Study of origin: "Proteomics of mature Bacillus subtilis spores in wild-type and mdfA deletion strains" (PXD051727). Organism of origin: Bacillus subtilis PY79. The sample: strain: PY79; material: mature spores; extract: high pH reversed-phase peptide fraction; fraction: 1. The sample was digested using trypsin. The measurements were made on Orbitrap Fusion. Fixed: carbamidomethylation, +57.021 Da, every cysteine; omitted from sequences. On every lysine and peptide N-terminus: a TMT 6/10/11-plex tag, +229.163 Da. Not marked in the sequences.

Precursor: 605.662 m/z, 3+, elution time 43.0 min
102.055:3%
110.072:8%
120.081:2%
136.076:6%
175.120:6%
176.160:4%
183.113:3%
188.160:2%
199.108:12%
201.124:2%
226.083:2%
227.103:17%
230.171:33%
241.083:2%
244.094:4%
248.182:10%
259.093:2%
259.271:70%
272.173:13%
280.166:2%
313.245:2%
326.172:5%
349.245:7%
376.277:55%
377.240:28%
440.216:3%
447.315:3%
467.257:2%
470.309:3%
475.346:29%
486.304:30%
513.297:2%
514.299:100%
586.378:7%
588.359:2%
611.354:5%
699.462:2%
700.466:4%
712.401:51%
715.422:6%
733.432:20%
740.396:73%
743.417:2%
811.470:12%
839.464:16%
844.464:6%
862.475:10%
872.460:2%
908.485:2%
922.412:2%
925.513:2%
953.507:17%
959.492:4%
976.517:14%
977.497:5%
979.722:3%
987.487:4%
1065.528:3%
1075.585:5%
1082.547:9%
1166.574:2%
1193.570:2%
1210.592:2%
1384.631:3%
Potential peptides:
- FHPEVNEEEVK | 99%
PTMs: only the fixed ones | Theoretical neutral mass: 1813.9616 Da | Cleavages seen: 9 of 10 | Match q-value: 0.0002 | Observed mass: 1813.964 Da | Stretches of unproven order: none
Fragment annotation: 102.055 [Imm-E] | 110.072 [Imm-H] | 120.081 [Imm-F] | 199.108 [PE-CO internal] | 226.083 [NE-H2O internal] | 227.103 [PE internal] | 230.171 [cleaved tag] | 241.083 [EE-H2O internal] | 244.094 [NE internal] | 259.093 [EE internal] | 326.172 [PEV internal] | 349.245 [a(1)] | 376.277 [y(1)] | 377.240 [b(1)] | 440.216 [PEVN internal] | 475.346 [y(2)] | 486.304 [a(2)] | 514.299 [b(2)] | 586.378 [y(3)-H2O] | 611.354 [b(3)] | 712.401 [a(4)] | 715.422 [y(4)-H2O] | 733.432 [y(4)] | 740.396 [b(4)] | 811.470 [a(5)] | 839.464 [b(5)] | 844.464 [y(5)-H2O] | 862.475 [y(5)] | 925.513 [a(6)] | 953.507 [b(6)] | 959.492 [y(6)-NH3] | 976.517 [y(6)] | 1065.528 [b(7)-NH3] | 1075.585 [y(7)] | 1082.547 [b(7)]